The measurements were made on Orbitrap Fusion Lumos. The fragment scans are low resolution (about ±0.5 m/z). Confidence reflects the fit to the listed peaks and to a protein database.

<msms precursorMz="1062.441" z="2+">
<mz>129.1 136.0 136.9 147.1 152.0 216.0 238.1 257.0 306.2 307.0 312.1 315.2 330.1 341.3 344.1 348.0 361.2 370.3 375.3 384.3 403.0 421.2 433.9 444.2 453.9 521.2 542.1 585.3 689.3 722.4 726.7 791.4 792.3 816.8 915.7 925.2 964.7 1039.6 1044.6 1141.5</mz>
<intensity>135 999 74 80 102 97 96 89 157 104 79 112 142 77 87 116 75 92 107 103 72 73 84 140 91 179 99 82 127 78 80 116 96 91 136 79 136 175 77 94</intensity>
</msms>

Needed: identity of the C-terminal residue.
Residue: lysine (K).

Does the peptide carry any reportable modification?
Yes, the peptide has phosphorylation on S7, phosphorylation on S11 and phosphorylation on S15.

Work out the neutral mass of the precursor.
By the relation M = (m/z − 1.00728) × 2, M is 2122.867 Da.

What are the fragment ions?
147.1 [y(1)], 315.2 [y(3)], 216.0 [b(2)], 344.1 [b(3)], 585.3 [b(5)], 722.4 [b(6)], 129.1 [y(1)-H2O], 384.3 [y(4)-H3PO4], 521.2 [y(5)-H3PO4], 689.3 [y(7)-H3PO4], 791.4 [b(7)-H3PO4], 444.2 [a(4)]

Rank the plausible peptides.
SQQQLHS[Phospho]PALS[Phospho]PAHS[Phospho]PAK
Match probability: 99%